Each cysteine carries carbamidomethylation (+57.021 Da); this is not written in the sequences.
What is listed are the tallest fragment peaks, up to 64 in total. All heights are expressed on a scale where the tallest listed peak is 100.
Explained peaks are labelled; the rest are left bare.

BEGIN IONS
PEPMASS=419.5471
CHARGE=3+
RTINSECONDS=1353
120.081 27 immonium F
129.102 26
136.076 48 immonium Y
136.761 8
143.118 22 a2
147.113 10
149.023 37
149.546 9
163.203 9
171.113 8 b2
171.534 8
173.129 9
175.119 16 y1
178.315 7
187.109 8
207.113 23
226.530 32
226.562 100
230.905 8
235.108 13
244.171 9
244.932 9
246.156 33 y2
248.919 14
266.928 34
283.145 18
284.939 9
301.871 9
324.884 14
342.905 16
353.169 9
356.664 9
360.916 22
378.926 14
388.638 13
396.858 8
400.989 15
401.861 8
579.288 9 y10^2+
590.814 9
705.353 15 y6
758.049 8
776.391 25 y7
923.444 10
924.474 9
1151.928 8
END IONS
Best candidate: VAYFATDKDAR
Chance of being right: 0.99
Chemical formula: C56H85N15O18; Calculated monoisotopic mass: 1255.6197 Da; Backbone bonds with an ion: 6 of 10; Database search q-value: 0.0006; Source protein: glutamine--tRNA ligase (FOMPIDRAFT_1115624, S8FQS4); Protein positions: 793-803

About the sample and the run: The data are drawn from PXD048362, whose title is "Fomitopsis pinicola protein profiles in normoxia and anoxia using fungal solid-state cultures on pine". The sample material stems from Fomitopsis pinicola. Digested with trypsin. The instrument used was Orbitrap Exploris 480.